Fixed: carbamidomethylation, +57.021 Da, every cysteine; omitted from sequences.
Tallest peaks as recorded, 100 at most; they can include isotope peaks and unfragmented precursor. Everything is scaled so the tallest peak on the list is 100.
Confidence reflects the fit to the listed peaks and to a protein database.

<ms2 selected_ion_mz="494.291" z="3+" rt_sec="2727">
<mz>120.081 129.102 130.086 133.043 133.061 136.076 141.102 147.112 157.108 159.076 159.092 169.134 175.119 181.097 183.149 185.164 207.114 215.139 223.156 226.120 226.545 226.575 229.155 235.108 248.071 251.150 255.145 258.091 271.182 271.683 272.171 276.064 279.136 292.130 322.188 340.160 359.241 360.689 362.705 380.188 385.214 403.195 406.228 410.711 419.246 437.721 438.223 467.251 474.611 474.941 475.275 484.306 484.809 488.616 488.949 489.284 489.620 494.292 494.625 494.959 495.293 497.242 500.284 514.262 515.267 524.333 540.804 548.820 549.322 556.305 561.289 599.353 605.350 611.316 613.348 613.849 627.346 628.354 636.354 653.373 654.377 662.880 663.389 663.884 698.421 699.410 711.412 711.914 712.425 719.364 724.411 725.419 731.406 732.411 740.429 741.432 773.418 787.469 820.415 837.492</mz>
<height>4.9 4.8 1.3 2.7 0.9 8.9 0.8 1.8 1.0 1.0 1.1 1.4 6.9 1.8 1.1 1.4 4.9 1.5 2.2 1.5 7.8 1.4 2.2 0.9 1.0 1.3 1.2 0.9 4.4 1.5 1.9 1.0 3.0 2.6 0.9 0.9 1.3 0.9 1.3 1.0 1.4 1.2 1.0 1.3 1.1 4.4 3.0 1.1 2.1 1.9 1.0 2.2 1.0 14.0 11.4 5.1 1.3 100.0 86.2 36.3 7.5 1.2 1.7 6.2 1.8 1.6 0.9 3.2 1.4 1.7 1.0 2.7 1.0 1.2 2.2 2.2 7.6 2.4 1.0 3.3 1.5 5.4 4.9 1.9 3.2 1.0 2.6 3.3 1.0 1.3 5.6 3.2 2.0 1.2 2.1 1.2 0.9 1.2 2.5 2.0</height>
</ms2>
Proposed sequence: RVEEIIAERLPR
Estimated probability: 99%
Chemical formula: C64H113N21O19
Bond coverage: 8 of 11
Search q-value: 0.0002
Species: Fervidobacterium changbaicum
Explained peaks: 494.292: precursor^3+, 494.625: precursor^3+ iso1, 494.959: precursor^3+ iso2, 488.616: precursor-17^3+, 488.949: precursor-17^3+ iso1, 627.346: b5, 495.293: precursor^3+ iso3, 175.119: y1, 514.262: b4, 724.411: y6-17, 662.880: y11^2+, 489.284: precursor-17^3+ iso2, 120.081: b2-17^2+, 271.182: y4^2+, 653.373: y5-17, 725.419: y6-17 iso1, 599.353: a5, 628.354: b5 iso1, 613.849: y10^2+ iso1, 484.306: y8^2+, 613.348: y10^2+, 740.429: b6, 837.492: y7-17, 272.171: y2, 515.267: b4 iso1, 524.333: y4-17, 654.377: y5-17 iso1, 271.683: y4^2+ iso1, 489.620: precursor-17^3+ iso3, 362.705: y6-17^2+, 255.145: y2-17, 741.432: b6 iso1, 419.246: y7-17^2+, 157.108: y1-18, 484.809: y8^2+ iso1, 605.350: b10^2+

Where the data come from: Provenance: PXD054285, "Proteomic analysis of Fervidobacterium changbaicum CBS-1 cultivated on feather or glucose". The sample under study is from Fervidobacterium changbaicum. Sample conditions: strain: CBS-1; genome: CP026721. Proteolysis was carried out with trypsin. Acquisition was done on Orbitrap Exploris 480.